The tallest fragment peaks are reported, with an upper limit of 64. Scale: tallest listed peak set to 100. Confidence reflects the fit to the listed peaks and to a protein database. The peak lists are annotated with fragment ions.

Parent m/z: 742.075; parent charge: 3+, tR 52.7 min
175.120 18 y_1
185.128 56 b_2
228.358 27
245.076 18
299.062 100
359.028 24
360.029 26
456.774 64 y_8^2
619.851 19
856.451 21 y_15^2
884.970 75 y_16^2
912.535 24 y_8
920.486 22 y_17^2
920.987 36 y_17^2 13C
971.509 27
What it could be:
  ALVTAGPTFEPIDPVRGITNR (0.90)
Theoretical neutral mass: 2223.2012 Da
Intensity explained: 57%
Bond coverage: 6 of 20
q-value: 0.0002
From protein: Coenzyme A biosynthesis bifunctional protein CoaBC (coaBC, A0A0H3CEG5)
Location: 191-211
Taxon: Caulobacter vibrioides
Observed mass: 2223.203 Da
Order not fixed by the main ion series: A1-L2, V3-T4, P7-D13, P14-N20

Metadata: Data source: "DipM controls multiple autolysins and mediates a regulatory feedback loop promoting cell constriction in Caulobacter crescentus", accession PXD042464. This sample is of Caulobacter vibrioides origin. Recorded for this sample: strain: NA1000 derivative; material: cells; extract: anti-FLAG co-immunoprecipitation after formaldehyde crosslinking. Proteins were proteolysed with trypsin. Acquired on Q Exactive Plus with HCD.